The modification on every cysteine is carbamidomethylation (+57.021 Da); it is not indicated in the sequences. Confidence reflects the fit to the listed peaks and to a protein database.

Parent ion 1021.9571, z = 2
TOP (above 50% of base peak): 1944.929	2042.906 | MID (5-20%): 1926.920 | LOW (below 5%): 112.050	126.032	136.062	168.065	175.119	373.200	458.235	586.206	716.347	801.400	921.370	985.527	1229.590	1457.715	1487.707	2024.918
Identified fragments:
  2042.906 parent
  458.235 y4
  985.527 y9
  1457.715 y13
  1229.590 y11
  175.119 y1
  1487.707 b13-H3PO4
  373.200 b3-H3PO4
  716.347 b6-H3PO4
  586.206 b4
  801.400 y7
Peptide call: RFS[Phospho]DIDEDALLTEPGER (prob. 0.90)
Precursor mass error: +0.1 ppm; Intensity explained: 43%; Bonds covered: 6 of 16; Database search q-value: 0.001; Species: Exaiptasia diaphana; Measured neutral mass: 2041.900 Da; Residues the ladder does not order: R1-D4, I5-D6, E7-D8, A9-L10, L11-E13, P14-E16

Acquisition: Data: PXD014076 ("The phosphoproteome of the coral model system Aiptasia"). Taxon: Exaiptasia diaphana. The sample: material: whole anemones; extract: TiO2 phosphopeptide enrichment after high pH fractionation. The protein sample was treated with trypsin for digestion. Where isotope peaks gave a fragment's charge, it was converted to its singly charged m/z.